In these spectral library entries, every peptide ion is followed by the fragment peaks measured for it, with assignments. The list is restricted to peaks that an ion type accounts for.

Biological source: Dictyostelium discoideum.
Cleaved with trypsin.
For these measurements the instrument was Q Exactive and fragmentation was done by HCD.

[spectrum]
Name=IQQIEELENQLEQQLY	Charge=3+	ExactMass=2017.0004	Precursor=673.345
ProductMz,rel. int.,label
182.082,731,y1
214.155,92,a2
225.124,116,b2-17
242.151,613,b2
295.166,95,y2
353.183,325,b3-17
370.209,999,b3
371.191,263,QIE internal
483.296,350,b4
485.240,291,LENQ internal
499.256,129,QQIE internal
595.309,108,b5-17
612.346,129,b5
724.353,163,b6-17
741.377,472,b6
854.460,309,b7
Conf.: almost certain, 99%

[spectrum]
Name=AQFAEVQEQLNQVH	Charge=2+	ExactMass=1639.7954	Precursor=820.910
ProductMz,rel. int.,label
120.082,164,immonium F
156.077,370,y1
183.077,363,b2-17
191.119,110,FA-28 internal
200.104,999,b2
201.088,197,AE internal
219.113,255,FA internal
228.135,94,VQ internal
243.110,93,NQ internal
255.146,153,y2
258.108,84,QE internal
300.156,59,AEV internal
330.145,122,b3-17
342.179,64,NQV internal
347.172,451,b3
356.195,91,QLN internal
365.193,57,y3-18
366.178,95,y3-17
383.207,65,y3
386.169,74,QEQ internal
418.210,105,b4
447.226,65,FAEV internal
480.225,61,y4-17
484.255,52,QLNQ internal
497.249,292,y4
547.250,113,b5
610.334,170,y5
646.323,57,b6
721.366,150,y12^2+
738.393,87,y6
849.428,79,y7-18
867.433,205,y7
977.484,78,y8-18
978.468,292,y8-17
995.492,162,y8
1094.561,246,y9
1223.608,154,y10
1294.645,165,y11
1441.717,122,y12
Conf.: almost certain, 99%

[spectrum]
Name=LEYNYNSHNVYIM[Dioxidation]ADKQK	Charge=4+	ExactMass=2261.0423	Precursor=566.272
ProductMz,rel. int.,label
215.140,999,a2
243.134,478,b2
489.242,151,y12^3+
589.334,169,y5
752.361,601,y6
790.379,159,y13^2+
865.444,511,y7
928.930,163,y15^2+
1028.504,485,y8
Conf.: highly likely, 90%

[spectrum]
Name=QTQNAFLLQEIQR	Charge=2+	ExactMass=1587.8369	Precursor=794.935
ProductMz,rel. int.,label
120.082,27,immonium F
175.120,108,y1
186.089,20,NA internal
212.104,19,b2-18
242.151,23,LQ internal
243.109,32,QN internal
286.152,23,y2-17
303.179,109,y2
371.194,36,LQE internal
416.264,104,y3
455.188,327,b4-17
526.227,999,b5-17
545.306,184,y4
786.451,418,y6
899.532,439,y7
1046.604,450,y8
1117.638,126,y9
1231.690,35,y10
Conf.: almost certain, 99%